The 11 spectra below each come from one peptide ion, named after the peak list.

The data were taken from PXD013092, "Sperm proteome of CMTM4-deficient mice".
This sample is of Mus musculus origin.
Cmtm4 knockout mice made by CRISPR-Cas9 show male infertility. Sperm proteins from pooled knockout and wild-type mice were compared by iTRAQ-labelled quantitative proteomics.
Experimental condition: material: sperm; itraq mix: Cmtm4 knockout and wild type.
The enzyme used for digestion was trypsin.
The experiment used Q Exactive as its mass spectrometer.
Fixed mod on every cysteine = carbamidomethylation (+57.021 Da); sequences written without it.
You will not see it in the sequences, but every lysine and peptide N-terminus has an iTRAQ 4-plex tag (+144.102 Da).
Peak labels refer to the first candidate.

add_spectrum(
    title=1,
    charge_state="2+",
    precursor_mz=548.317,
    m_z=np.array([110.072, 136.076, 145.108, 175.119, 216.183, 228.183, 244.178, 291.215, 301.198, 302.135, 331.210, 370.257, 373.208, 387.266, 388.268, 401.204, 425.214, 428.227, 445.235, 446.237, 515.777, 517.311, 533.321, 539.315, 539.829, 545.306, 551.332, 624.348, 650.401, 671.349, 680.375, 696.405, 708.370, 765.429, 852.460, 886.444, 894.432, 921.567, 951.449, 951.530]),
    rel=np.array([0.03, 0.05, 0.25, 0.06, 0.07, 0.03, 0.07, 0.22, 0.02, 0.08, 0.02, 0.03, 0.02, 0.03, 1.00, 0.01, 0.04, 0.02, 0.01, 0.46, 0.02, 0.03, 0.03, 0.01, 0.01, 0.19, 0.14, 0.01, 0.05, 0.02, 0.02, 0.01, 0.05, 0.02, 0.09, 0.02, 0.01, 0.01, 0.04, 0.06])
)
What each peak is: 136.08 Y immonium; 145.11 intact tag; 216.18 a1; 244.18 b1; 291.22 y1; 302.14 SDV internal; 331.21 b2; 370.26 y2-H2O; 388.27 y2; 428.23 b3-H2O; 446.24 b3; 517.31 a4; 533.32 y3-H2O; 539.32 precursor-H2O 2+; 545.31 b4; 551.33 y3; 650.40 y4; 680.38 a5; 708.37 b5; 765.43 y5; 852.46 y6
Assignment: VSDVYPK - 0.99
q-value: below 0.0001 | Protein's organism: Mus musculus

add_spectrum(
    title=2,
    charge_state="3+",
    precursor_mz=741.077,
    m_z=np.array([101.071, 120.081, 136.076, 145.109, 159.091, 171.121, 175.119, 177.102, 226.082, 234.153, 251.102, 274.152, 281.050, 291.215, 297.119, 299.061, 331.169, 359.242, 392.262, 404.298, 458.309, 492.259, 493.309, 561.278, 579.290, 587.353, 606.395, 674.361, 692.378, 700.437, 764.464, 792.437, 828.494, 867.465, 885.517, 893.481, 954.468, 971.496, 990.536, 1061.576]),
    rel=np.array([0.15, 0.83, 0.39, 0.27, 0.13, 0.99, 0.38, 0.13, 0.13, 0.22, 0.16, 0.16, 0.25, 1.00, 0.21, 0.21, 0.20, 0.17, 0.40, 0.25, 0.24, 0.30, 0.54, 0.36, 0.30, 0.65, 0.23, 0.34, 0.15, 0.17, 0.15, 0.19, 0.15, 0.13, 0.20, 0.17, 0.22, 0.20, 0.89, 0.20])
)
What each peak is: 101.07 Q immonium; 120.08 F immonium; 145.11 intact tag; 175.12 y1; 359.24 b2; 458.31 b3; 587.35 b4; 674.36 y6-NH3; 700.44 b5; 792.44 y7; 828.49 b6; 885.52 b7; 893.48 y8; 990.54 y9; 1061.58 y10
Assignment: TLVELQGFQAPTTQGAFLR - 0.99
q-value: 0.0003 | Protein's organism: Mus musculus

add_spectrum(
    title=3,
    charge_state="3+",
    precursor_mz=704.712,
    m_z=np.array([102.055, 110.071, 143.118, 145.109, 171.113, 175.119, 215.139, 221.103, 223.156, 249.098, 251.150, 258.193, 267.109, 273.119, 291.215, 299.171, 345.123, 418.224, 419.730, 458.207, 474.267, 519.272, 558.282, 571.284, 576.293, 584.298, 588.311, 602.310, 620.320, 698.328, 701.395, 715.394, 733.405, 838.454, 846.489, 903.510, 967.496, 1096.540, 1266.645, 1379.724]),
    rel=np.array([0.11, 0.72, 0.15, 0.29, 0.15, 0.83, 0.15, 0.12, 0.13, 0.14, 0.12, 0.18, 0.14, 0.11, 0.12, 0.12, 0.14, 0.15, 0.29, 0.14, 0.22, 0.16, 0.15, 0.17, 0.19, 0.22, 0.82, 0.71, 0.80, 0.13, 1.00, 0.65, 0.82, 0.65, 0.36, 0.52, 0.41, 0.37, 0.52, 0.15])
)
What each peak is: 102.06 E immonium; 110.07 H immonium; 143.12 IG-CO internal; 145.11 intact tag; 171.11 IG internal; 175.12 y1; 215.14 TL internal; 223.16 HL-CO internal; 249.10 EH-H2O internal; 251.15 HL internal; 258.19 b1; 267.11 EH internal; 273.12 y2-NH3; 299.17 LNA internal; 418.22 b2; 419.73 y7 2+; 474.27 y4; 519.27 b3; 571.28 y5-NH3; 588.31 y5; 602.31 b4-H2O; 620.32 b4; 701.40 y6; 715.39 b5-H2O; 733.41 b5; 838.45 y7; 846.49 b6; 903.51 b7; 967.50 y8; 1096.54 y9; 1266.65 y11; 1379.72 y12
Assignment: ICTTLIGLEEHLNALDR - 0.99
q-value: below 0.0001 | Protein's organism: Mus musculus

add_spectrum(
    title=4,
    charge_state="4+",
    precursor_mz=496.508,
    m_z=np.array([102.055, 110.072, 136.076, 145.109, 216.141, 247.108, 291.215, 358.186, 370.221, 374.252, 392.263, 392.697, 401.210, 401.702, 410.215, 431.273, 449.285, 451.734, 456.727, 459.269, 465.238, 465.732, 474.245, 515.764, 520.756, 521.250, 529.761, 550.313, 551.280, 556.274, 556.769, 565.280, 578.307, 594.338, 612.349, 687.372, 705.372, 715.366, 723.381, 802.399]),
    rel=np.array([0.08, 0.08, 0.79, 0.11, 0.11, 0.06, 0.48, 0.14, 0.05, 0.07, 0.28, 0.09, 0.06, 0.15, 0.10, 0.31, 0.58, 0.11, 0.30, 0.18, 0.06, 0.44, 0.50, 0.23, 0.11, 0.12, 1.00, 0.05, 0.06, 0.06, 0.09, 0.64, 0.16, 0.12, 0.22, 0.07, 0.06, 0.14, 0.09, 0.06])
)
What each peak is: 102.06 E immonium; 110.07 H immonium; 136.08 Y immonium; 145.11 intact tag; 216.14 y3-H2O 2+; 291.22 y1; 358.19 b5 2+; 374.25 y2-H2O; 392.26 y2; 392.70 b6-H2O 2+; 401.70 b6 2+; 431.27 y3-H2O; 449.29 y3; 456.73 b7-H2O 2+; 465.73 b7 2+; 520.76 b8-H2O 2+; 521.25 b8-NH3 2+; 529.76 b8 2+; 550.31 a4; 556.27 b9-H2O 2+; 556.77 b9-NH3 2+; 565.28 b9 2+; 578.31 b4; 594.34 y4-H2O; 612.35 y4; 687.37 a5; 715.37 b5; 723.38 y5-H2O; 802.40 b6
Assignment: QGTFHSQQALEYGTK - 0.99
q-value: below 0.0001 | Protein's organism: Mus musculus

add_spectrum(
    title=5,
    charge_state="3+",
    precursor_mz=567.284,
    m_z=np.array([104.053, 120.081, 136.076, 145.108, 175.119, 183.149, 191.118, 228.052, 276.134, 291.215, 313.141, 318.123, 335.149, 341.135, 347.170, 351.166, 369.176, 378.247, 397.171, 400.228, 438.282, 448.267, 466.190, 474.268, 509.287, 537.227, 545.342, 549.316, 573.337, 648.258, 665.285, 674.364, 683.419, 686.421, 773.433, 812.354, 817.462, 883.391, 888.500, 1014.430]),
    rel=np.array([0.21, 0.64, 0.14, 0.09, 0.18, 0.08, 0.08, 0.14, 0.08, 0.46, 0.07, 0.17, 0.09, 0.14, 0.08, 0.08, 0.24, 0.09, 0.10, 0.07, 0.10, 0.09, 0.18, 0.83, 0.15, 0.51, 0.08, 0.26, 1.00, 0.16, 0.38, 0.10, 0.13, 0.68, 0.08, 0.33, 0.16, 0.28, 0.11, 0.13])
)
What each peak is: 104.05 M immonium; 120.08 F immonium; 145.11 intact tag; 175.12 y1; 276.13 FQ internal; 318.12 y2-NH3; 335.15 y2; 347.17 AFQ internal; 466.19 y3; 474.27 b3; 537.23 y4; 545.34 a4; 573.34 b4; 648.26 y5-NH3; 665.29 y5; 686.42 b5; 812.35 y6; 817.46 b6; 883.39 y7; 888.50 b7; 1014.43 y8
Assignment: ITDVIMAFQAMCR - 0.99
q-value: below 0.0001 | Protein's organism: Mus musculus

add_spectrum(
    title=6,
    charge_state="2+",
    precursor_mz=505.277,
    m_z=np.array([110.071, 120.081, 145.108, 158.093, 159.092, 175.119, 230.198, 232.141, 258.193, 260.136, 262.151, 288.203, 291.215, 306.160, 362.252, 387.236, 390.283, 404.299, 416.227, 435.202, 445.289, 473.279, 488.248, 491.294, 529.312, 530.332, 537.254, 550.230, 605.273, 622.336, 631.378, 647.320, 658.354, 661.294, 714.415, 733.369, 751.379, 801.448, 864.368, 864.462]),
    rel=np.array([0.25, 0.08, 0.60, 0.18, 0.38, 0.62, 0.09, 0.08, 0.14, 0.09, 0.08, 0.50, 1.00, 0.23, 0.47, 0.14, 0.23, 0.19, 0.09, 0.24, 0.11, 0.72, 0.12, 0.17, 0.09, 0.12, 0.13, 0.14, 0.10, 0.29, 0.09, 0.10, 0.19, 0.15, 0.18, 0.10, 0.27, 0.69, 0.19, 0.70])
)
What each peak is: 145.11 intact tag; 158.09 y1-NH3; 175.12 y1; 232.14 b1; 288.20 y2; 416.23 b3-CH4SO; 473.28 precursor-CH4SO 2+; 529.31 b4-CH4SO; 530.33 y4; 631.38 y5; 658.35 b5-CH4SO; 714.42 y6-CH4SO
Assignment: SM[+15.9949]TLEIR - 0.99
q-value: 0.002 | Protein's organism: Mus musculus

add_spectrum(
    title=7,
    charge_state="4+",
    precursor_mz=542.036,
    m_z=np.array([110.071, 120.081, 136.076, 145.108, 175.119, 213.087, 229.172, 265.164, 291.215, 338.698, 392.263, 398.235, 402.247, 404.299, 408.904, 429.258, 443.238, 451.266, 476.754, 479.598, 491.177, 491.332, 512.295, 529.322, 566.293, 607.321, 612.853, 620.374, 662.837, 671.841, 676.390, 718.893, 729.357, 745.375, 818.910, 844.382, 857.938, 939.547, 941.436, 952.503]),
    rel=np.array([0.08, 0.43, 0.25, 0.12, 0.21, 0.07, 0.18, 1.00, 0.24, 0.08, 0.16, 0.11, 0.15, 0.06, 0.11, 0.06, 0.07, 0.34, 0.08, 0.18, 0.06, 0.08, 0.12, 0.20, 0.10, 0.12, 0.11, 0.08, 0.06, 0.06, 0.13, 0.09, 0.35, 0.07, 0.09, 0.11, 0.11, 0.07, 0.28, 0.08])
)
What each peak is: 120.08 F immonium; 136.08 Y immonium; 145.11 intact tag; 175.12 y1; 213.09 PD internal; 265.16 b3 2+; 338.70 b4 2+; 402.25 EK internal; 408.90 b7 3+; 451.27 y3; 476.75 b6 2+; 479.60 b9 3+; 491.18 PDYD internal; 512.30 b3-NH3; 529.32 b3; 566.29 y4; 607.32 y8 2+; 612.85 b7 2+; 662.84 y9-H2O 2+; 671.84 y9 2+; 676.39 b4; 718.89 b9 2+; 729.36 y5; 745.38 y10 2+; 818.91 y11 2+; 844.38 y6; 857.94 b11 2+; 941.44 y7; 952.50 b6
Assignment: RLDFFEKPDYDYLR - 0.99
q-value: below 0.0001

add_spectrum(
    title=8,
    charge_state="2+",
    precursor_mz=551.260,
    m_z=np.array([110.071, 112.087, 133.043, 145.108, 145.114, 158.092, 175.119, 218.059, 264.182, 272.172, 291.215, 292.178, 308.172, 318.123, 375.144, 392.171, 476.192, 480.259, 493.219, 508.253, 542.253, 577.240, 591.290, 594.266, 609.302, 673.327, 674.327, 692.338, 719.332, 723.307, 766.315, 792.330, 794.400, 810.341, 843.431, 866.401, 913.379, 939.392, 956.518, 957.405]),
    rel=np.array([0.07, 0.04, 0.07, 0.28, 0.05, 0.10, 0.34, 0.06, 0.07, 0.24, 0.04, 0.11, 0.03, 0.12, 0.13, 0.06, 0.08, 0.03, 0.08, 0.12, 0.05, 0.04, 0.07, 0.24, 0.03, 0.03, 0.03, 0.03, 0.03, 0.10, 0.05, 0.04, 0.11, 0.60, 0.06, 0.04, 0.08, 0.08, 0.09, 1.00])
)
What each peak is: 112.09 R-NH3 immonium; 133.04 C(cam) immonium; 145.11 intact tag; 158.09 y1-NH3; 175.12 y1; 218.06 GC internal; 264.18 a1; 292.18 b1; 318.12 y2-NH3; 375.14 y3-NH3; 392.17 y3; 476.19 y4-NH3; 480.26 a3; 493.22 y4; 508.25 b3; 542.25 precursor-H2O 2+; 577.24 y5-NH3; 591.29 b4-H2O; 594.27 y5; 609.30 b4; 692.34 b5-H2O; 723.31 y6; 792.33 y7-H2O; 810.34 y7
Assignment: FSETTGCR - 0.99
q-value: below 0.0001 | Protein's organism: Mus musculus

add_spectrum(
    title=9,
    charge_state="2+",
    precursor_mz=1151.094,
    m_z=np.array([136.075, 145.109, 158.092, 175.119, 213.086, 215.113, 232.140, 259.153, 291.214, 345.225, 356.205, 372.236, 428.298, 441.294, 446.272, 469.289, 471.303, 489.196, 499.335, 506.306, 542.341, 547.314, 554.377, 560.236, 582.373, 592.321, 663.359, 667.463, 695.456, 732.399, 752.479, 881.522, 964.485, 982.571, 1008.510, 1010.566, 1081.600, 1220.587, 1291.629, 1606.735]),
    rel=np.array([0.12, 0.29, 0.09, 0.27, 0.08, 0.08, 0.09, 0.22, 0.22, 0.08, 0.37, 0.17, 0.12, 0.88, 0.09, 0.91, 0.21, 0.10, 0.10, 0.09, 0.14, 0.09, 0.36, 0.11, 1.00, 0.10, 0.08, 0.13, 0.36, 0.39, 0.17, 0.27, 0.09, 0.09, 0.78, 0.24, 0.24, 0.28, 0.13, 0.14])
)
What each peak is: 145.11 intact tag; 158.09 y1-NH3; 175.12 y1; 213.09 PD internal; 215.11 y2-NH3; 232.14 y2; 345.23 y3; 356.21 b3; 441.29 a4; 446.27 y4; 469.29 b4; 489.20 PDFE internal; 547.31 y5; 554.38 a5; 560.24 PDFEA internal; 582.37 b5; 667.46 a6; 695.46 b6; 732.40 y7; 752.48 b7; 881.52 b8; 964.49 y18-H2O 2+; 982.57 a9; 1008.51 y9; 1010.57 b9; 1081.60 b10; 1220.59 y11; 1291.63 y12; 1606.74 y15
Assignment: PGGLLLGEEAPDFEANTTIGR - 0.99
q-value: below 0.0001 | Protein's organism: Mus musculus

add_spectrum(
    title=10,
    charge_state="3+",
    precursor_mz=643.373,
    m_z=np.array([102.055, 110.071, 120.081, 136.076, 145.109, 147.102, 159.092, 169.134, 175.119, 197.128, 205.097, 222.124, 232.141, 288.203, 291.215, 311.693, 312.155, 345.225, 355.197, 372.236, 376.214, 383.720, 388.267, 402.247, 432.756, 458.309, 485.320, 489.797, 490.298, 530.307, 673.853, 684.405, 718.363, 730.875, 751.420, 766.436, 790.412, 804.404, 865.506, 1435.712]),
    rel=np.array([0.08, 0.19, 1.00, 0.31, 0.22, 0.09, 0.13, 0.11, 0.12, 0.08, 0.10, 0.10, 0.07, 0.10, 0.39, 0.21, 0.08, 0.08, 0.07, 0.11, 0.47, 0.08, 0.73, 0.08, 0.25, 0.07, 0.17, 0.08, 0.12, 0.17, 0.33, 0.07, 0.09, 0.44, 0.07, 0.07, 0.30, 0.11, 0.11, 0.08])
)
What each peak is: 102.06 E immonium; 110.07 H immonium; 120.08 F immonium; 145.11 intact tag; 291.22 y1; 311.69 b4 2+; 372.24 b2; 376.21 b5 2+; 388.27 y2; 432.76 b6 2+; 485.32 b3; 751.42 b5
Assignment: NIIHELFLSTLDPK - 0.99
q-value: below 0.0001 | Protein's organism: Mus musculus

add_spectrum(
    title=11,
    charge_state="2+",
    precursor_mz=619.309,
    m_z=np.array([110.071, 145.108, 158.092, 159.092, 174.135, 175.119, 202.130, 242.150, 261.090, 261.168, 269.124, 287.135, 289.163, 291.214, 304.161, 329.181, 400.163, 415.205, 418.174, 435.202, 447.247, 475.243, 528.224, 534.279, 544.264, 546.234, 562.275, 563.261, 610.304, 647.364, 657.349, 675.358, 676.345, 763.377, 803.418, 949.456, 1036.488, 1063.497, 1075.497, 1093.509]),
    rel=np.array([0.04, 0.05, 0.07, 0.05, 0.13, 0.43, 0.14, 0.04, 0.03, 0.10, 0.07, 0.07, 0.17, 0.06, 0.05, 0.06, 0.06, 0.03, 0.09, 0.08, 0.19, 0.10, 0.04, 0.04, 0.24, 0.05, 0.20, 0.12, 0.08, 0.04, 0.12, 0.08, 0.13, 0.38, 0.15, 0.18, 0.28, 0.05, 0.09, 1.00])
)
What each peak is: 145.11 intact tag; 158.09 y1-NH3; 159.09 W immonium; 174.14 a1; 175.12 y1; 202.13 b1; 242.15 IQ internal; 261.09 ME internal; 261.17 a2; 287.14 y2-NH3; 289.16 b2; 304.16 y2; 329.18 SIQ internal; 418.17 y3-NH3; 435.20 y3; 447.25 a3; 475.24 b3; 534.28 a4; 544.26 b4-H2O; 546.23 y4-NH3; 562.28 b4; 563.26 y4; 610.30 precursor-H2O 2+; 647.36 a5; 657.35 b5-H2O; 675.36 b5; 676.35 y5; 763.38 y6; 803.42 b6; 949.46 y7; 1036.49 y8; 1063.50 b8
Assignment: GSWSIQMER - 0.99
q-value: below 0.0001 | Protein's organism: Mus musculus